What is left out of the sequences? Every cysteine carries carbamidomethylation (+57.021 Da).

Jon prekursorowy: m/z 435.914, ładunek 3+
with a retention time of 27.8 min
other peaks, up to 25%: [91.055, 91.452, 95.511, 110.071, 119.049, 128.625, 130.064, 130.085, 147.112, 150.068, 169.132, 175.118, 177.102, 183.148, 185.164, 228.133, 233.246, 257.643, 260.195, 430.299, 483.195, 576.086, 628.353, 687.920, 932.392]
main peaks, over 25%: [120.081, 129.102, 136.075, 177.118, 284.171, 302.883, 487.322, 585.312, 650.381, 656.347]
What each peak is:
immonium Y 136.075
immonium F 120.081
b5 585.312
b2 284.171
y1-H2O 129.102
b6 656.347
y5 487.322
y6 650.381
internal-GGL 228.133
y1 147.112
y2 260.195
a6 628.353
y1-NH3 130.085
y4 430.299
Rank 1: (+26.02)-RTPFGAYGGLLK 85%; other 15%
PTMs: an acetaldehyde adduct on the N-terminus
Theoretical neutral mass: 1304.7241 Da
Matched intensity: 59%

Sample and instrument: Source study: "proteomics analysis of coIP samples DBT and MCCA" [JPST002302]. Sample from Mus musculus. Sample details: genotype: wild type; treatment: anti-MCCA antibody pull-down. Proteins were cut into peptides with trypsin. Fragmentation by HCD; spectra measured on Q Exactive.